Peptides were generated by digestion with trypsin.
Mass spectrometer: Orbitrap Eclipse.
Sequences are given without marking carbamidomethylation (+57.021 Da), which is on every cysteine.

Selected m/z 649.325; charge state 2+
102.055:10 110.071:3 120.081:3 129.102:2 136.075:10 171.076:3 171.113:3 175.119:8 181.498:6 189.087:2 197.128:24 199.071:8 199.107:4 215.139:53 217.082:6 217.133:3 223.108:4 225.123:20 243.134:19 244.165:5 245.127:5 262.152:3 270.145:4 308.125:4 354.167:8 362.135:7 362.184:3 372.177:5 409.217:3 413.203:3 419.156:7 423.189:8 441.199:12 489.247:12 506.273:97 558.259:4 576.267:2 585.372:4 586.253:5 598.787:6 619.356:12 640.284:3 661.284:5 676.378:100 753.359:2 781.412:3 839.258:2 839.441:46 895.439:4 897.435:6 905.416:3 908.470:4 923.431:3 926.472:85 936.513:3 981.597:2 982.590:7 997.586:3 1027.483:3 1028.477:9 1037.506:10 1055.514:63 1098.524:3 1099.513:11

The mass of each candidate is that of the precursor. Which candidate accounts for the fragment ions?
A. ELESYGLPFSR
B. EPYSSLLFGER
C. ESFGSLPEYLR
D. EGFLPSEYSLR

A. The b and y ions that match come to 11 for A, 2 for B, 2 for C and 2 for D.

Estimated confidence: 99%
Assigned peaks:
175.119: y_1
262.152: y_2
409.217: y_3
506.273: y_4
619.356: y_5
676.378: y_6
839.441: y_7
926.472: y_8
1055.514: y_9
243.134: b_2
372.177: b_3
245.127: y_2-NH3
489.247: y_4-NH3
908.470: y_8-H2O
1037.506: y_9-H2O
225.123: b_2-H2O
354.167: b_3-H2O
441.199: b_4-H2O
661.284: b_6-H2O
102.055: a_1
215.139: a_2
171.113: int GL
189.087: int ES-CO
199.071: int ES-H2O
217.082: int ES
308.125: int SYG
120.081: imm. F
136.075: imm. Y